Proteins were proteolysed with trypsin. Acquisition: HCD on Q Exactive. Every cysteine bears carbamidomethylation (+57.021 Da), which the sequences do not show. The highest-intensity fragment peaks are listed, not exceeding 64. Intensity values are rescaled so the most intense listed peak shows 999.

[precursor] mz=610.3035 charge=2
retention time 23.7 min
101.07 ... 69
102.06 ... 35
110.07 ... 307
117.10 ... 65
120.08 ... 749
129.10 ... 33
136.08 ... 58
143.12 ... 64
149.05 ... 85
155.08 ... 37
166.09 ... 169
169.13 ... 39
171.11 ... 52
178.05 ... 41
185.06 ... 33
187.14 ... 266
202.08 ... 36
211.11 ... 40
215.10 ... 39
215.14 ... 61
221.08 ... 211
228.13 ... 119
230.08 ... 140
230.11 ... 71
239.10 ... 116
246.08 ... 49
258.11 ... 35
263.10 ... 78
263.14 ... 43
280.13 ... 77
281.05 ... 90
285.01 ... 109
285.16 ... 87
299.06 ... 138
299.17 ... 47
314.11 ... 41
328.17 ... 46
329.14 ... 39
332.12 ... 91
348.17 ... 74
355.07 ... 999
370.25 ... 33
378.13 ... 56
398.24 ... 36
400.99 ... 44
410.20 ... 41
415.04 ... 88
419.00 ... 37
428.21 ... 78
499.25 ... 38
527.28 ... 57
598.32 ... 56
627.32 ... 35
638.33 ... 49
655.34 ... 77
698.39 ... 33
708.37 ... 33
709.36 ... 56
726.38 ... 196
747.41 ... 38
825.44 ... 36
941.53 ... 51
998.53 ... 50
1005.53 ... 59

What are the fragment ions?
166.09 y1, 280.13 y2, 228.13 b2, 285.16 b3, 398.24 b4, 527.28 b5, 655.34 b6, 726.38 b7, 263.10 y2-NH3, 378.13 y3-NH3, 211.11 b2-NH3, 708.37 b7-H2O, 370.25 a4, 698.39 a7, 299.17 internal QGL, 329.14 internal EQA, 428.21 internal QGLE, 101.07 imm Q, 102.06 imm E, 120.08 imm F

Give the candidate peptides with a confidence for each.
1. VQGLEQAVDNF | very strong

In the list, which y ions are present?
y1 and y2.